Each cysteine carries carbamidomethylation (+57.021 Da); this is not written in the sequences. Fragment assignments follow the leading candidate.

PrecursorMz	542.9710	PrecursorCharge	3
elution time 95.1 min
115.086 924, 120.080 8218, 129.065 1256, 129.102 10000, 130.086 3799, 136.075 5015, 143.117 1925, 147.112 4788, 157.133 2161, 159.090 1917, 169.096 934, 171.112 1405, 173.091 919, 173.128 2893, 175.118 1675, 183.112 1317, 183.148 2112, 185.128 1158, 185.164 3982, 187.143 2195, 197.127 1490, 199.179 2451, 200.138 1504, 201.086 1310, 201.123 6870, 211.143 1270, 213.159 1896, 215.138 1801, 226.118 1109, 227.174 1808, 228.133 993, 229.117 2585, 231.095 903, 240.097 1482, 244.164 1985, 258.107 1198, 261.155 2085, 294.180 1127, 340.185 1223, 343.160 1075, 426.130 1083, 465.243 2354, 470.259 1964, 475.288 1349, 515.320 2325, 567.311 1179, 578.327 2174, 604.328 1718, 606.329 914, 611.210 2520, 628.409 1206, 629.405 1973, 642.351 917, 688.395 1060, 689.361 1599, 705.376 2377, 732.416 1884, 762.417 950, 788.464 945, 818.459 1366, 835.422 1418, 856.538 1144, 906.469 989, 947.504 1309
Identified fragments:
147.112 → y1
261.155 → y2
475.288 → y4
604.328 → y5
705.376 → y6
818.459 → y7
947.504 → y8
213.159 → b2
470.259 → b4
567.311 → b5
129.102 → y1-H2O
130.086 → y1-NH3
185.164 → a2
340.185 → int. PLE
Leading candidate: IVEQPLELTETLNK
Estimated confidence: near certain
Theoretical neutral mass: 1625.8876 Da; Precursor error: +2.2 ppm; Cleavages seen: 10 of 13

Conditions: Enzyme used for proteolysis: trypsin. MS/MS on Q Exactive Plus, fragmentation by HCD.